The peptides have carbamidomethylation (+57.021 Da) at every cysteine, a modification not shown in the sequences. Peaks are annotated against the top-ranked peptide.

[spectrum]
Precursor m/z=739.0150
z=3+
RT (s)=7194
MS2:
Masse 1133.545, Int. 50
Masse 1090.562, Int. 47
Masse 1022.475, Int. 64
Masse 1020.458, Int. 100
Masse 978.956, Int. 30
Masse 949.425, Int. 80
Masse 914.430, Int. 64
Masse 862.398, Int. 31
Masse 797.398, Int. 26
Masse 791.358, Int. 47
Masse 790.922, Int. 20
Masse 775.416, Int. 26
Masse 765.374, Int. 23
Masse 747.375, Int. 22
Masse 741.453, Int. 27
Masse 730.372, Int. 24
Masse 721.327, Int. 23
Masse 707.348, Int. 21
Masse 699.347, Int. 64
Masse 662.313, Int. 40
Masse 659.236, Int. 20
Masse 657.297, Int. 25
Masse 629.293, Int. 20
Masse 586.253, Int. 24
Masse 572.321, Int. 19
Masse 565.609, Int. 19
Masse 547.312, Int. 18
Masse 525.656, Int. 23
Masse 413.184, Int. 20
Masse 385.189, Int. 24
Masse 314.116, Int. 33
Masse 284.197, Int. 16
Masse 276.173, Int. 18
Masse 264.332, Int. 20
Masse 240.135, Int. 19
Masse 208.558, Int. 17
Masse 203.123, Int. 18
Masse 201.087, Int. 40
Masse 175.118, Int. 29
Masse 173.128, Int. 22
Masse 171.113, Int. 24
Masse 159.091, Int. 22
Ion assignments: 175.118 y1; 662.313 y5; 791.358 y6; 862.398 y7; 949.425 y8; 1020.458 y9; 1133.545 y10; 201.087 b2; 314.116 b3-H2O; 413.184 b4-H2O
Peptide candidates:
  EAMVAFFNTAIASAEEEQTR, probability 90%
Precursor error: -1.4 ppm; Share of listed intensity explained: 36%; Bonds covered: 8 of 19; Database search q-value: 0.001; Measured neutral mass: 2214.023 Da; Residues the ladder does not order: E1-A2, M3-A10, E16-T19

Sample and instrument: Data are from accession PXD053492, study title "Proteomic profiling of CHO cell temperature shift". The sample under study is from Cricetulus griseus. Conditions of this sample: strain: CHO-K1 (monoclonal antibody producing); material: cells; medium: SFM-II; treatment: temperature shift to 31 °C. Proteins were proteolysed with trypsin. Setup: Orbitrap Eclipse, HCD.